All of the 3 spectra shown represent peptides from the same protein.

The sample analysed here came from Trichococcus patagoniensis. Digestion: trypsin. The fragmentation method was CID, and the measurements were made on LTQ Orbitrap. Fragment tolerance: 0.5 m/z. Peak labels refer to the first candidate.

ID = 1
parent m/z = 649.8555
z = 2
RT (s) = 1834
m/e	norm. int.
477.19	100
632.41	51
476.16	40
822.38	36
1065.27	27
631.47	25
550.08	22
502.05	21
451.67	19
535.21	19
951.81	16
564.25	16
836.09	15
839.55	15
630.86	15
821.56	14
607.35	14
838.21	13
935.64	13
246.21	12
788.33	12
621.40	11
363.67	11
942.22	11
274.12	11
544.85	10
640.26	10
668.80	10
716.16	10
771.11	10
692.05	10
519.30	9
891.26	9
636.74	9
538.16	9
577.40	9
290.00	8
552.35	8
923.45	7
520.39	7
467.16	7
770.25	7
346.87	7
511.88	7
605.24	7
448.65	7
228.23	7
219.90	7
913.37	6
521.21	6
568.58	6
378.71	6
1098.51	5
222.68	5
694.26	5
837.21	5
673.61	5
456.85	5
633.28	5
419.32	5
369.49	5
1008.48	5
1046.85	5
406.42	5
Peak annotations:
| m/z | ion |
|---|---|
| 477.19 | b4 |
| 564.25 | b5 |
| 607.35 | y5 |
| 822.38 | y7 |
| 1098.51 | y9 |
Potential peptides:
#1 SLYISQPYLSK 0.99

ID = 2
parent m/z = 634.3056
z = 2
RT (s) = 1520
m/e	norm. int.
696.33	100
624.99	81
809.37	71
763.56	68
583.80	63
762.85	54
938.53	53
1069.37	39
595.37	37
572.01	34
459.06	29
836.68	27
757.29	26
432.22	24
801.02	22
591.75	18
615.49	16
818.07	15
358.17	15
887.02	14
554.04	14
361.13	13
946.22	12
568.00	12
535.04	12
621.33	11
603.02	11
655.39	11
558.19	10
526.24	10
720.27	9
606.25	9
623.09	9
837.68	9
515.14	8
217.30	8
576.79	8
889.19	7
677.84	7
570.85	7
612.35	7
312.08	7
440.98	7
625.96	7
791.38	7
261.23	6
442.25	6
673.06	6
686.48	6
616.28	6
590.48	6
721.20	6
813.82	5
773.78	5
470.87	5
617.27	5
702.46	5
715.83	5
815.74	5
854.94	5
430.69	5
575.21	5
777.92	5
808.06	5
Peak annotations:
| m/z | ion |
|---|---|
| 312.08 | b3-H2O |
| 361.13 | y3 |
| 432.22 | y4 |
| 459.06 | b4 |
| 572.01 | b5 |
| 583.80 | y10++ |
| 595.37 | y5 |
| 624.99 | prec-H2O++ |
| 655.39 | b6-H2O |
| 696.33 | y6 |
| 791.38 | y7-H2O |
| 809.37 | y7 |
| 938.53 | y8 |
| 1069.37 | y9 |
Potential peptides:
#1 TPMELTYAGER 0.99

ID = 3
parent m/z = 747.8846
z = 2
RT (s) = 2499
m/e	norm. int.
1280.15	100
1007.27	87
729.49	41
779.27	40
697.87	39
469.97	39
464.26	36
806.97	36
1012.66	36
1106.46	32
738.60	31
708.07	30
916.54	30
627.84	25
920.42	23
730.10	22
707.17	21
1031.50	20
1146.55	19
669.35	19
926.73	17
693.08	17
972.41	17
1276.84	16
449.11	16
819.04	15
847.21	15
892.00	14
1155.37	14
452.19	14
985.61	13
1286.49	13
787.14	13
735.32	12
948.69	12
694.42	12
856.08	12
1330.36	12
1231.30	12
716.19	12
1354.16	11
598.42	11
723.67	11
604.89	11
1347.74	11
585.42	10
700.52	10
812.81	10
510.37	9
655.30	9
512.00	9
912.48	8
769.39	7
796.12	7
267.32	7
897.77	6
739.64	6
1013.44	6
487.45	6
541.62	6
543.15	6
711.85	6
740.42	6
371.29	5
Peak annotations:
| m/z | ion |
|---|---|
| 371.29 | b4-H2O |
| 464.26 | y4 |
| 469.97 | b5-H2O |
| 708.07 | y6 |
| 716.19 | b7 |
| 738.60 | prec-H2O++ |
| 769.39 | b8-H2O |
| 779.27 | y7 |
| 787.14 | b8 |
| 1007.27 | y9 |
| 1031.50 | b10 |
| 1106.46 | y10 |
| 1146.55 | b11 |
Potential peptides:
#1 TLSSVDLAMIDMAK 0.99

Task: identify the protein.
LysR family transcriptional regulator (C8U37_12821, A0A2T5I9I6).

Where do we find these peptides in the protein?
SLYISQPYLSK (26-36), TPMELTYAGER (55-65), TLSSVDLAMIDMAK (286-299).

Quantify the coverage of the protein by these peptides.
36 of 309 residues; coverage 12%.